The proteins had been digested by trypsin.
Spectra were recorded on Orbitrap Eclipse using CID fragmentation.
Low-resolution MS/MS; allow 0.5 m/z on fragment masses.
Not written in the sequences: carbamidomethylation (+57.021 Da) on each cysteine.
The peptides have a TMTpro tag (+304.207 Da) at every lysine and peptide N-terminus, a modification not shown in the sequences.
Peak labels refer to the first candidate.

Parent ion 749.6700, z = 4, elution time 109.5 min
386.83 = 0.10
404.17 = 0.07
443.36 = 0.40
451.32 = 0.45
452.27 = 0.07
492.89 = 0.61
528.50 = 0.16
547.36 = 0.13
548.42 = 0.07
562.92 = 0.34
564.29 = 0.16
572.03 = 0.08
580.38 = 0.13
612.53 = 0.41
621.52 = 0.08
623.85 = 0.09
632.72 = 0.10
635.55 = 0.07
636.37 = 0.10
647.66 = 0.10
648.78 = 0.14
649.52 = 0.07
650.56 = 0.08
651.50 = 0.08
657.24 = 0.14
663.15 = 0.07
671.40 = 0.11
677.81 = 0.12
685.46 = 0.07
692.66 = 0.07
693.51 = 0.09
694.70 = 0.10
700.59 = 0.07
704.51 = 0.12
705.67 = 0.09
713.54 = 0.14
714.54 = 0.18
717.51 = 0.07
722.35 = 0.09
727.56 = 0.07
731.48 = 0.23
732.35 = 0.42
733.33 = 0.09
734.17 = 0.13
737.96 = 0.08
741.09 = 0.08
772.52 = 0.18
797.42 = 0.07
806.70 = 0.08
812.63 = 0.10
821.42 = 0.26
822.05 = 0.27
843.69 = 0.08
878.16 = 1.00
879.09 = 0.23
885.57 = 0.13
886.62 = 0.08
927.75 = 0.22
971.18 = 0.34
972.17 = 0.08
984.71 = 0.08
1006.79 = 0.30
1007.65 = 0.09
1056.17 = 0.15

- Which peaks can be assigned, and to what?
  451.32	y1 +K
580.38	y2 +E
717.51	y3 +H
713.54	y9++
821.42	y11++ +ES
878.16	y12++ +I
927.75	y13++ +V
971.18	y14++ +S
1006.79	y15++ +A
1056.17	y16++ +V
547.36	b2 +EL
772.52	b4 +PQ
885.57	b5 +L
443.36	b5++
984.71	b6 +V
492.89	b6++
452.27	y1 13C
886.62	b5 13C

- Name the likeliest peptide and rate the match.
  ELPQLVASVIESESEILHHEK [99%]